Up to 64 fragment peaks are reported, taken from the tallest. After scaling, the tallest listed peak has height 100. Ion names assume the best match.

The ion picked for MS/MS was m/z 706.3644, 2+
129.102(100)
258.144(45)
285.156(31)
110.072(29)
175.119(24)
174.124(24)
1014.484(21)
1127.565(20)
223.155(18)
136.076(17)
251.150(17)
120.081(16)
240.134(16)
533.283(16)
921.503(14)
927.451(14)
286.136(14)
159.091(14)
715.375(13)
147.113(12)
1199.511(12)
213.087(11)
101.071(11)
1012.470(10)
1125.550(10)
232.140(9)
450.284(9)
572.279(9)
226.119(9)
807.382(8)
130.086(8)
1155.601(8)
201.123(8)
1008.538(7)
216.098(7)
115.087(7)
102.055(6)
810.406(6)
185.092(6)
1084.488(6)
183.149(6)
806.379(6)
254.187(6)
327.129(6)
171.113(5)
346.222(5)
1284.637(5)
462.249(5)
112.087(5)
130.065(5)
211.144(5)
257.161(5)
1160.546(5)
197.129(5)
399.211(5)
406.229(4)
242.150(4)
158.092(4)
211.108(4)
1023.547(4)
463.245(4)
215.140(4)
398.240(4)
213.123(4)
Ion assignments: 175.119 [y1]; 715.375 [y7]; 927.451 [y9]; 1014.484 [y10]; 1127.565 [y11]; 285.156 [b2]; 398.240 [b3]; 158.092 [y1-NH3]; 129.102 [a1]; 257.161 [a2]; 101.071 [immonium Q]; 102.055 [immonium E]; 112.087 [immonium R-NH3]
Rank 1: [+57.0215]-VQISPDSGGLPER
Reliability: toss-up, 40%
Next best: none in contention

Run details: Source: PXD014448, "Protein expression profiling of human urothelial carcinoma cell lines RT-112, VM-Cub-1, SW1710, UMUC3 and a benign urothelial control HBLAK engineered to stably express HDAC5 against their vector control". Origin (species): Homo sapiens. Sample conditions: strain: SW1710; material: cultured cells; genotype: HDAC5 overexpression (lentiviral); health: urothelial carcinoma; medium: DMEM GlutaMAX with 10% fetal calf serum. The protease here was trypsin. MS instrument: Q Exactive | fragmentation: HCD.